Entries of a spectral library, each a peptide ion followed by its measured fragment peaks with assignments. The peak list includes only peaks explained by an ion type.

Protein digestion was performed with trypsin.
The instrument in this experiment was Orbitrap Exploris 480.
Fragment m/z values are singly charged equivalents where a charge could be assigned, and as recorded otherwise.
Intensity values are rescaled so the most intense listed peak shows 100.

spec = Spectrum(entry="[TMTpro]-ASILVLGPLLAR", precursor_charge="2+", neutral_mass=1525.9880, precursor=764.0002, peak_list=[(175.119, 10, "y1"), (305.214, 5, "cleaved tag"), (376.251, 6, "b1"), (463.284, 8, "b2"), (576.365, 8, "b3"), (609.370, 3, "y6-NH3"), (626.398, 3, "y6"), (689.450, 11, "b4"), (739.480, 3, "y7"), (788.520, 12, "b5"), (958.628, 4, "b7"), (1064.713, 4, "y10"), (1151.745, 7, "y11"), (1526.992, 100, "prec")])
Certainty: high

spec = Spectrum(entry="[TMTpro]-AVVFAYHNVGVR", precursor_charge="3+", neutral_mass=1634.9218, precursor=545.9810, peak_list=[(110.071, 96, "imm(H)"), (120.080, 92, "imm(F)"), (136.075, 45, "imm(Y)"), (175.119, 23, "y1"), (191.117, 4, "int FA-CO"), (219.113, 3, "int FA"), (252.108, 13, "int HN"), (271.139, 3, "int NVG"), (301.128, 8, "int YH"), (305.214, 9, "cleaved tag"), (331.208, 9, "y3"), (348.256, 6, "a1"), (376.251, 39, "b1"), (422.723, 4, "y7^2+"), (430.277, 25, "y4"), (447.325, 8, "a2"), (458.241, 5, "y8^2+"), (475.319, 76, "b2"), (527.291, 7, "y5-NH3"), (544.319, 65, "y5"), (574.387, 100, "b3"), (664.349, 3, "y6-NH3"), (681.378, 90, "y6"), (693.460, 5, "a4"), (721.455, 40, "b4"), (792.492, 38, "b5"), (844.441, 25, "y7"), (915.478, 27, "y8"), (955.555, 13, "b6"), (1062.544, 31, "y9"), (1161.613, 9, "y10")])
Certainty: high

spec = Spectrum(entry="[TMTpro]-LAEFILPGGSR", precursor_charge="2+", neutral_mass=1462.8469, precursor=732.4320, peak_list=[(175.118, 68, "y1"), (305.213, 41, "cleaved tag"), (390.304, 54, "a1"), (456.219, 62, "y5-NH3"), (473.247, 100, "y5"), (618.375, 30, "b3"), (765.444, 62, "b4"), (846.480, 67, "y8"), (878.527, 38, "b5"), (1046.558, 68, "y10")])
Certainty: high